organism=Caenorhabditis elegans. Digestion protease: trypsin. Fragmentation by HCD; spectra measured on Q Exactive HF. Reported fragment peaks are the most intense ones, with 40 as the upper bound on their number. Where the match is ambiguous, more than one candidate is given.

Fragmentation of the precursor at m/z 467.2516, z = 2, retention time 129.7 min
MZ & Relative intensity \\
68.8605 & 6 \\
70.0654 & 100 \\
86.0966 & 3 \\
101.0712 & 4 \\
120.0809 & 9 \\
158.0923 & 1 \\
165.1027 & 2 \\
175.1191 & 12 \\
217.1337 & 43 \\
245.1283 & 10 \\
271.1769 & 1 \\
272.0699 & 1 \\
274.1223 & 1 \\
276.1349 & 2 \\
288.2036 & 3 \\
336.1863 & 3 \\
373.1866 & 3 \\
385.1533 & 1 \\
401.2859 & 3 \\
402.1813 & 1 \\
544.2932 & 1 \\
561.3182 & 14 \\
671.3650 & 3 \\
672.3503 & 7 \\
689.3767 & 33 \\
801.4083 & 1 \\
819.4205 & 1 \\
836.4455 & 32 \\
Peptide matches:
  PFQC[Carbamidomethyl]LLR 99%
Modified residues: carbamidomethylation on C4 | Monoisotopic mass: 932.4902 Da | Precursor error: -1.7 ppm | Protein match: Pyruvate carboxylase 1 (pyc-1, O17732) | Location: 634-640 | Taxon: Caenorhabditis elegans | Measured neutral mass: 932.489 Da | Order not shown by the fragments: none
Assigned peaks:
* 70.0654 = Imm-P
* 86.0966 = Imm-L/I
* 101.0712 = Imm-Q
* 120.0809 = Imm-F
* 158.0923 = y1-NH3
* 175.1191 = y1
* 217.1337 = a2
* 245.1283 = b2
* 271.1769 = y2-NH3
* 274.1223 = internal C[Carbamidomethyl]L
* 276.1349 = internal FQ
* 288.2036 = y2
* 373.1866 = b3
* 401.2859 = y3
* 402.1813 = internal QC[Carbamidomethyl]L
* 544.2932 = y4-NH3
* 561.3182 = y4
* 672.3503 = y5-NH3
* 689.3767 = y5
* 819.4205 = y6-NH3
* 836.4455 = y6